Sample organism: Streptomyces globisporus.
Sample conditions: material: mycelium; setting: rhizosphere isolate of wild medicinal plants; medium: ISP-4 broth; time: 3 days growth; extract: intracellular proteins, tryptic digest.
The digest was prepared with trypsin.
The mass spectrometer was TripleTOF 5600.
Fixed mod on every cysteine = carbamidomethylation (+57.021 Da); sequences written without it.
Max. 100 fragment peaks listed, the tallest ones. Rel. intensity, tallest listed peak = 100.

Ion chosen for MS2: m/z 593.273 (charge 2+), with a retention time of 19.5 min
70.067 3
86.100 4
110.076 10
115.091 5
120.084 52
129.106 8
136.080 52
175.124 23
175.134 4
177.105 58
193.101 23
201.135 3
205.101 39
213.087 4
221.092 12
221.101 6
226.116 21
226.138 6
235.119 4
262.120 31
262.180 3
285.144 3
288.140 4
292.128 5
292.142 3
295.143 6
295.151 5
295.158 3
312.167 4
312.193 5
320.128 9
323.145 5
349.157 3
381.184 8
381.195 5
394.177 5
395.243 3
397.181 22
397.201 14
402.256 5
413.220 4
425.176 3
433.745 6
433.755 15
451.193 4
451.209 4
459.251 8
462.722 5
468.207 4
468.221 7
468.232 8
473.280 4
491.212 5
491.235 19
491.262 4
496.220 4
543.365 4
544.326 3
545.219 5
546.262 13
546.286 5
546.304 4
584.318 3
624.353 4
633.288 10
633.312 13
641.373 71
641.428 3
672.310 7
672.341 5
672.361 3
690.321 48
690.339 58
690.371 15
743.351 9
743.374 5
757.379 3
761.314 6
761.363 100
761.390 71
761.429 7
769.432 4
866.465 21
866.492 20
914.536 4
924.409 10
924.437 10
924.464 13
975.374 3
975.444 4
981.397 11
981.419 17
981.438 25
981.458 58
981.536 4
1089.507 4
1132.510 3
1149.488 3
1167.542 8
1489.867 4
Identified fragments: 177.11 -> a2 | 205.10 -> b2 | 262.12 -> b3 | 292.13 -> int. GYA | 295.15 -> y2-NH3 | 381.18 -> y7^2 | 425.18 -> b4 | 459.25 -> y3 | 462.72 -> y8^2 | 491.24 -> y9^2 | 496.22 -> b5 | 546.29 -> y4 | 633.31 -> y5 | 672.31 -> y6-H2O | 690.34 -> y6 | 743.35 -> y7-H2O | 761.36 -> y7 | 924.44 -> y8 | 981.46 -> y9
First choice: GFGYAGSSFHR (0.99)
Mods: none | Calculated mass: 1184.5363 Da | Explained intensity: 34% | Bond coverage: 7 of 10 | Neutral mass: 1184.531 Da
Apparently also in the isolation window: FGDPQPAAGLGR [z=2] - 320.13 -> b3 | 544.33 -> y6 | 641.37 -> y7 | 769.43 -> y8 | 866.49 -> y9